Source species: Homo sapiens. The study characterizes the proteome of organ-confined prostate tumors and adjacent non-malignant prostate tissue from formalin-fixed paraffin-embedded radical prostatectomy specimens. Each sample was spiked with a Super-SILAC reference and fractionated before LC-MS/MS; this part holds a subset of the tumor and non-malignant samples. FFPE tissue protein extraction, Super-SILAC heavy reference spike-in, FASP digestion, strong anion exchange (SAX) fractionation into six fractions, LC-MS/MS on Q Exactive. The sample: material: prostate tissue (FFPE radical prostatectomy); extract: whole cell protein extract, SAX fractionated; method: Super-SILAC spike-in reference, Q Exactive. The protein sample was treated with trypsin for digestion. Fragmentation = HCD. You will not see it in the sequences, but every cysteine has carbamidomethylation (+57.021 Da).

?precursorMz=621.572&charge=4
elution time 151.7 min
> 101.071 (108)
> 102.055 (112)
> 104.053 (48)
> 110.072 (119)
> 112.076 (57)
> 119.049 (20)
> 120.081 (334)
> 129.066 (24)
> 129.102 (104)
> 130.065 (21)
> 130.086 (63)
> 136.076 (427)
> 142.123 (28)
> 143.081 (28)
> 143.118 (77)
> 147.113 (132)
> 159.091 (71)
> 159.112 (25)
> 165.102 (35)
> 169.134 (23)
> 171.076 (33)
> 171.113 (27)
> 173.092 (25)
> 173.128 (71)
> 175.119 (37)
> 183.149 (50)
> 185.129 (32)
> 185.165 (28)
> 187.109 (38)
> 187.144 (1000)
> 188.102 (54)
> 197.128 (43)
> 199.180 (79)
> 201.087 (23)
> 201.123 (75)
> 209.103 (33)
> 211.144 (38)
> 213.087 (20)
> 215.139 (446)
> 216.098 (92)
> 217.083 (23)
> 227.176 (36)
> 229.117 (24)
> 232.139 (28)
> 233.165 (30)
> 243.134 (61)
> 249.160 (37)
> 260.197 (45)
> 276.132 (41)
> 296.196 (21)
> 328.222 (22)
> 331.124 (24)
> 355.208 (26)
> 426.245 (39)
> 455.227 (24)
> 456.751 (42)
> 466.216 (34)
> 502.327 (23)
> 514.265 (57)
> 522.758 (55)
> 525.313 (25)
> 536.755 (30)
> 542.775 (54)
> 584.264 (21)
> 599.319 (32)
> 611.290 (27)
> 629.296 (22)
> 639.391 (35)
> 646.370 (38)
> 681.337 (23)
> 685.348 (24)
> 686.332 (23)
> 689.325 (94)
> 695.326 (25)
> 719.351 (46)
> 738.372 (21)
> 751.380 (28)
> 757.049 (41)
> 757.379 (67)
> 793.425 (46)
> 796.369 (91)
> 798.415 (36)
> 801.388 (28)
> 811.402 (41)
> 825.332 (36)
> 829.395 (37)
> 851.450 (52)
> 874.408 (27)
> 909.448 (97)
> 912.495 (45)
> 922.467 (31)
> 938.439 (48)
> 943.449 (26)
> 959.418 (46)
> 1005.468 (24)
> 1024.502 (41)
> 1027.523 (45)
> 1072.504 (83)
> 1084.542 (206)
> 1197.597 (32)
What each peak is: y1 at 147.11, y2 at 260.20, y3++ at 187.14, y4 at 502.33, y7 at 912.50, y7++ at 456.75, y8 at 1027.52, y8++ at 514.27, y9 at 1084.54, y9++ at 542.78, y10++ at 599.32, y19+++ at 719.35, y20+++ at 757.05, b2 at 215.14, b3 at 328.22, y1-H2O at 129.10, y1-NH3 at 130.09, y13-H2O++ at 757.38, b2-H2O at 197.13, VA-CO internal at 143.12, VA internal at 171.11, TV-CO internal at 173.13, LI-CO internal at 199.18, TV internal at 201.12, AH internal at 209.10, TD internal at 217.08, LI internal at 227.18, EI internal at 243.13, imm E at 102.06, imm H at 110.07, imm Y at 136.08, imm W at 159.09
Peptide: TLITVAHTDGNYLGN[Deamidated]SWHEILK
Certainty: very high, 99%
Close rivals: none close
Modified residues: deamidation on N15
Chemical formula: C112H171N29O35
Residues the ladder does not order: T1-L2, T4-Y12, S16-H18